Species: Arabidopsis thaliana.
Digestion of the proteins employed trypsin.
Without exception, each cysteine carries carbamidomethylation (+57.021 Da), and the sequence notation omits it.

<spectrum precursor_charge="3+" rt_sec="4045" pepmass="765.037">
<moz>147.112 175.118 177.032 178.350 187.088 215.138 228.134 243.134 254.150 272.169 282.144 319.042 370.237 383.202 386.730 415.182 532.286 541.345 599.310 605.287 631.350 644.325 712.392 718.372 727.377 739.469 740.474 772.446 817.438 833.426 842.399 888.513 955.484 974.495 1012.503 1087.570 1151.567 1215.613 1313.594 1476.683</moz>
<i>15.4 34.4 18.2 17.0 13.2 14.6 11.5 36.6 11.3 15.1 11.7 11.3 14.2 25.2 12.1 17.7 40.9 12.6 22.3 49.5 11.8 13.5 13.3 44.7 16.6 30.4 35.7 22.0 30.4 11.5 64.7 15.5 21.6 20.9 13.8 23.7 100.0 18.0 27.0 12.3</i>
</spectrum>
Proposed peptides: {"REEALQDLGADDYVIGSDQAK": 0.99}
Modifications: none | Intensity explained: 32% | Bonds covered: 10 of 20 | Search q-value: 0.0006 | Order taken from the database: R1-L5, A10-D12, G16-A20
Fragment matches:
mz,ion
842.399,b7
605.287,y6
718.372,y7
817.438,y8
1313.594,b12
599.310,b5
955.484,b8
727.377,b6
147.112,y1
1012.503,b9